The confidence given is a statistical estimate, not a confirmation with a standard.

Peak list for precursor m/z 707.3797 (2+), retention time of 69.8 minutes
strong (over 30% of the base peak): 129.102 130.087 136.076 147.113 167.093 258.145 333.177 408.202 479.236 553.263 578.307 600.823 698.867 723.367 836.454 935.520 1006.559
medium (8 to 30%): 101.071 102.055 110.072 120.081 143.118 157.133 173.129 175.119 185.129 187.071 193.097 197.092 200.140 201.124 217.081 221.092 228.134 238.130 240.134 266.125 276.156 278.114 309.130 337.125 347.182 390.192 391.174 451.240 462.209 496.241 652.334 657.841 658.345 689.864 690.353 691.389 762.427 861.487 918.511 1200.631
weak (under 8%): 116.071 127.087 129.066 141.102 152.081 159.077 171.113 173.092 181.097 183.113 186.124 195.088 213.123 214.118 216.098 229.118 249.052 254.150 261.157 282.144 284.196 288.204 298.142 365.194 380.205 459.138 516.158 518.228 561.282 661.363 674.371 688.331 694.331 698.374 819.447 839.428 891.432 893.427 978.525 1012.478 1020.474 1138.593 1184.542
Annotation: [(129.102, "y1-H2O"), (136.076, "imm Y"), (147.113, "y1"), (479.236, "b4"), (408.202, "b3"), (600.823, "y11++"), (333.177, "y3"), (1006.559, "y10"), (553.263, "y5"), (935.520, "y9"), (578.307, "b5"), (130.087, "y1-NH3"), (723.367, "y7"), (258.145, "y2-H2O"), (698.867, "prec-NH3++"), (836.454, "y8"), (691.389, "b6"), (762.427, "b7"), (143.118, "internal-AV-CO"), (266.125, "internal-H(cam)A"), (228.134, "internal-AVG"), (185.129, "internal-LA"), (652.334, "y6"), (102.055, "imm E"), (496.241, "y4"), (658.345, "y12++ iso1"), (390.192, "b3-H2O"), (918.511, "b9"), (276.156, "y2"), (309.130, "internal-NH(cam)"), (451.240, "a4"), (110.072, "imm H"), (193.097, "internal-GY-CO"), (657.841, "y12++"), (391.174, "b3-NH3"), (157.133, "internal-LA-CO"), (1200.631, "y11"), (861.487, "b8"), (462.209, "b4-NH3"), (187.071, "internal-GE"), (221.092, "internal-GY"), (197.092, "b2-NH3"), (278.114, "internal-GYG"), (238.130, "internal-H(cam)A-CO"), (214.118, "b2"), (380.205, "a3"), (365.194, "internal-H(cam)AV"), (674.371, "b6-NH3"), (284.196, "internal-AVL"), (561.282, "b5-NH3"), (186.124, "a2"), (1138.593, "b11"), (159.077, "internal-GE-CO"), (698.374, "prec-H2O++"), (171.113, "internal-AV")]
Best candidate: VNH(cam)AVLAVGYGEK
Chance of being right: 90%
Mods: carbamidomethylation on H3
Formula: C63H100N18O19
Monoisotopic mass: 1412.7412 Da
Error: +2.6 ppm
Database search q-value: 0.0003
Protein: Pro-cathepsin H (CTSH, P09668)
Residues: 279-291
Protein's organism: Homo sapiens
Measured neutral mass: 1412.745 Da

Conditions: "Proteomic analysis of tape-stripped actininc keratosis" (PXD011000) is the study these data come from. Derived from Homo sapiens. Conditions of this sample: material: skin stratum corneum (tape strip); clinical group: actinic keratosis lesion. Protease: trypsin. The fragmentation method was HCD, and the measurements were made on Q Exactive.